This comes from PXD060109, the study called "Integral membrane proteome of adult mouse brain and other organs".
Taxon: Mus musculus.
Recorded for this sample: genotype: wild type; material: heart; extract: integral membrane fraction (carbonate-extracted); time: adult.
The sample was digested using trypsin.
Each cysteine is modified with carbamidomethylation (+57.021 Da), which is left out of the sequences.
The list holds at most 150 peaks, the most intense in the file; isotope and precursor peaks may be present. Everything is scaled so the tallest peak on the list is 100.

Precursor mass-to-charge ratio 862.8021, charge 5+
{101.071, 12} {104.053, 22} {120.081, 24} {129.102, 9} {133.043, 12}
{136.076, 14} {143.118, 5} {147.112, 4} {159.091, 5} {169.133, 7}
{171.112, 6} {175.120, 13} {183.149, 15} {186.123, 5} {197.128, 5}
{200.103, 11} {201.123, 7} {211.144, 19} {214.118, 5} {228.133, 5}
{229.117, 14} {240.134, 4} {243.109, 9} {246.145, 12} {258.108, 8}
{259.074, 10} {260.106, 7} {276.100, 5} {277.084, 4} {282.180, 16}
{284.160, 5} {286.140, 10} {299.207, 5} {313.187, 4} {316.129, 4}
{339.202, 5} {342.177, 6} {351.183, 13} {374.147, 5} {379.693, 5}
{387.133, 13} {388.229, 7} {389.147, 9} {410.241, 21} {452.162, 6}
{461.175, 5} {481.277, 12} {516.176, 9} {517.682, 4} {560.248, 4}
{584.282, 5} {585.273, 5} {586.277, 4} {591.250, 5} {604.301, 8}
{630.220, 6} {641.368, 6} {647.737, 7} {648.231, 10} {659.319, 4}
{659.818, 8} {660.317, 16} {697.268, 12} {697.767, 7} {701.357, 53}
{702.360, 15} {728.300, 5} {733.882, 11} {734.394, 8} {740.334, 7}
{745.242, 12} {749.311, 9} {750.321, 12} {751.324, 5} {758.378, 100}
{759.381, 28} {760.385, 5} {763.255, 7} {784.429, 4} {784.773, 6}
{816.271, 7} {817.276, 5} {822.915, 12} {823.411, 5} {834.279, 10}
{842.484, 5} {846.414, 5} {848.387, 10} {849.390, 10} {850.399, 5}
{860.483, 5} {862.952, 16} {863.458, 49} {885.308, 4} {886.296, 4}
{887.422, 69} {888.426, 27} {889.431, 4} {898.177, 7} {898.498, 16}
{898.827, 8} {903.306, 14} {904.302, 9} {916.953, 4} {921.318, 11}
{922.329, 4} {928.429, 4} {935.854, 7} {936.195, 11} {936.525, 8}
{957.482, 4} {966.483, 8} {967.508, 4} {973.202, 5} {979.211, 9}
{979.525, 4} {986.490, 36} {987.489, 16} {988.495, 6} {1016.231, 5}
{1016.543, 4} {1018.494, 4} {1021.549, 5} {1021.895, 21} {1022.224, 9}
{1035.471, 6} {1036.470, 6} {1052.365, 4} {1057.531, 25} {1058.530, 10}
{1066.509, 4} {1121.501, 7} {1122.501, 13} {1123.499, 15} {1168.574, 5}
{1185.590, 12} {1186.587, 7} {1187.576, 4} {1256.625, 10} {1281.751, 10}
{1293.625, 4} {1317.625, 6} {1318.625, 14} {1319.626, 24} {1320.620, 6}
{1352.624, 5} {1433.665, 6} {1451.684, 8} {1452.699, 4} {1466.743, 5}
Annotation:
y(1) +R: 175.120
y(3) +NV: 388.229
y(5) +SE: 604.301
y(6) +P: 701.357
y(6)²⁺: 351.183
y(7) +G: 758.378
y(7)²⁺: 379.693
y(8) +E: 887.422
y(9) +V: 986.490
y(10) +A: 1057.531
y(11) +Q: 1185.590
y(12) +A: 1256.625
y(14) +PL: 1466.743
y(14)²⁺: 733.882
b(2) +EM(ox): 277.084
b(5) +QEN: 648.231
b(6) +D: 763.255
b(8) +AS: 921.318
b(9) +M: 1052.365
y(6)-H2O²⁺: 342.177
y(11)-NH3: 1168.574
y(11)-H2O²⁺: 584.282
b(2)-H2O: 259.074
b(3)-H2O: 387.133
b(4)-H2O: 516.176
b(5)-H2O: 630.220
b(6)-H2O: 745.242
b(7)-H2O: 816.271
b(8)-H2O: 903.306
int. AV-CO: 143.118
int. AV: 171.112
int. PL-CO: 183.149
int. NV-CO: 186.123
int. AQ: 200.103
int. VE-CO: 201.123
int. PL: 211.144
int. NV: 214.118
int. VE: 229.117
int. QN: 243.109
int. QE: 258.108
int. MQ: 260.106
int. M(ox)Q: 276.100
int. PLA: 282.180
int. VEG: 286.140
int. NVV: 313.187
int. MQN: 374.147
int. PLAQ: 410.241
int. PLAQA: 481.277
immonium Q: 101.071
immonium M: 104.053
immonium F: 120.081
immonium Y: 136.076
y(6) 13C: 702.360
y(7) 13C: 759.381
y(7) 13C2: 760.385
b(7)-H2O 13C: 817.276
y(8) 13C: 888.426
y(8) 13C2: 889.431
b(8)-H2O 13C: 904.302
b(8) 13C: 922.329
y(9) 13C: 987.489
y(9) 13C2: 988.495
y(10) 13C: 1058.530
y(11) 13C: 1186.587
Interpretation: EM(ox)QENDASMQNVVFDYLHATAFQGTPLAQAVEGPSENVR, 90%
Elemental formula: C184H281N51O65S2; Calculated mass: 4308.9692 Da; Error: +1.1 ppm; Intensity explained: 57%; Bonds covered: 16 of 38; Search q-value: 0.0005; From protein: Cytochrome b-c1 complex subunit 1, mitochondrial (Uqcrc1, Q9CZ13); Neutral mass: 4308.974 Da; Order not fixed by the main ion series: E1-M2, Q3-N5, A7-S8, Q10-T25, P26-L27, S35-E36, N37-V38